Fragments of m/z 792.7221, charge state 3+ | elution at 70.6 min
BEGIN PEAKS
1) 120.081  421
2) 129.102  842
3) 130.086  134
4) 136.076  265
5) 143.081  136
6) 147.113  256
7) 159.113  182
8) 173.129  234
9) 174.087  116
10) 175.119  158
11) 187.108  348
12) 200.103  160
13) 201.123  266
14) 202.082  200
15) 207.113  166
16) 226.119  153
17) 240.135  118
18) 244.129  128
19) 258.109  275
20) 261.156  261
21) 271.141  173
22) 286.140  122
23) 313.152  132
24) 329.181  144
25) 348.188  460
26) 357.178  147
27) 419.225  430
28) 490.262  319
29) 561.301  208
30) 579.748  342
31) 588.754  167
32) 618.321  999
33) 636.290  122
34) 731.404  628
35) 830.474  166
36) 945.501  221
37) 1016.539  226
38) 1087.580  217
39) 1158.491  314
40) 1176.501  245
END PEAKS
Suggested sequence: VSDDEKNTEASIAADVIGAAASNK
Probability: 0.99
Not ruled out: none in contention
Modifications: none
Calculated monoisotopic mass: 2375.1452 Da
Precursor mass error: -0.3 ppm
Bonds covered: 14 of 23
Protein's organism: Treponema denticola
Precursor neutral mass: 2375.144 Da
Order not fixed by the main ion series: V1-S2, D3-S11
Assignments: y1-H2O (129.102); y1-NH3 (130.086); int. AA (143.081); y1 (147.113); a2 (159.113); int. SI-CO (173.129); int. SN-CO (174.087); b2 (187.108); int. GAA (200.103); int. SI (201.123); int. SN (202.082); y2-NH3 (244.129); int. AAD (258.109); y2 (261.156); int. GAAA (271.141); int. ADV (286.140); y3 (348.188); int. AADV (357.178); y4 (419.225); y5 (490.262); y6 (561.301); b11-H2O^2 (579.748); b11^2 (588.754); y7 (618.321); b12-H2O^2 (636.290); y8 (731.404); y9 (830.474); y10 (945.501); y11 (1016.539); y12 (1087.580); b11-H2O (1158.491); b11 (1176.501)

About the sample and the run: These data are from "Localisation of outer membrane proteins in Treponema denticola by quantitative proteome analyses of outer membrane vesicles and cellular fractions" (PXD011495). Species: Treponema denticola ATCC 35405. Sample conditions: strain: ATCC 35405. The protease here was trypsin. Instrument = Q Exactive.